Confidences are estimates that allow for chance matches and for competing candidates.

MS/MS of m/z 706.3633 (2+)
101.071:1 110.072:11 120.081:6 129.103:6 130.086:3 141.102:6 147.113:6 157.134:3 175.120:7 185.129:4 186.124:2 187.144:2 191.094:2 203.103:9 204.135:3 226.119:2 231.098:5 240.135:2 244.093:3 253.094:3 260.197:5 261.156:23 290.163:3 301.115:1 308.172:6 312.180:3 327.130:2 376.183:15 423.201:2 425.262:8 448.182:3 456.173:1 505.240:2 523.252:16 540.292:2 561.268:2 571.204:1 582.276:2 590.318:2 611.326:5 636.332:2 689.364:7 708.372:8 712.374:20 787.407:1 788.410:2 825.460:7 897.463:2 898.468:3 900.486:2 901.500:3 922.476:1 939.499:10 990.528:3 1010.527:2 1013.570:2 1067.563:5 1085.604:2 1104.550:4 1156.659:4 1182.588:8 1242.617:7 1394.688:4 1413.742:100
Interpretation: GLHDGTAVASGADLK (good, 90%)
Formula: C59H98N18O22; Matched intensity: 16%; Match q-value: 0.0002; Protein's organism: Streptomyces rimosus; Residues the ladder does not order: G1-H3, G5-V8, S10-D13
Peak labels:
101.071 1 ?
110.072 11 H immonium
120.081 6 ?
129.103 6 y1-H2O
130.086 3 y1-NH3
141.102 6 ?
147.113 6 y1
157.134 3 ?
175.120 7 ?
185.129 4 ?
186.124 2 ?
187.144 2 ?
191.094 2 ?
203.103 9 ?
204.135 3 ?
226.119 2 ?
231.098 5 ?
240.135 2 ?
244.093 3 ?
253.094 3 ?
260.197 5 y2
261.156 23 ?
290.163 3 b3-H2O
301.115 1 ?
308.172 6 b3
312.180 3 ?
327.130 2 ?
376.183 15 b8++
423.201 2 b4
425.262 8 ?
448.182 3 ?
456.173 1 ?
505.240 2 ?
523.252 16 ?
540.292 2 ?
561.268 2 ?
571.204 1 ?
582.276 2 ?
590.318 2 y6
611.326 5 ?
636.332 2 ?
689.364 7 ?
708.372 8 ?
712.374 20 ?
787.407 1 ?
788.410 2 ?
825.460 7 ?
897.463 2 ?
898.468 3 ?
900.486 2 ?
901.500 3 ?
922.476 1 ?
939.499 10 ?
990.528 3 ?
1010.527 2 ?
1013.570 2 ?
1067.563 5 ?
1085.604 2 ?
1104.550 4 y12
1156.659 4 ?
1182.588 8 ?
1242.617 7 ?
1394.688 4 ?
1413.742 100 ?

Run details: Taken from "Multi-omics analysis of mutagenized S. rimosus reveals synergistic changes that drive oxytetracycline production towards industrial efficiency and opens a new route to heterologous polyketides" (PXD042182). The sample is from Streptomyces rimosus subsp. rimosus. The sample: material: cells. Proteins were proteolysed with trypsin. Acquired on Q Exactive HF. Note that fragments of known charge are reported as if singly charged.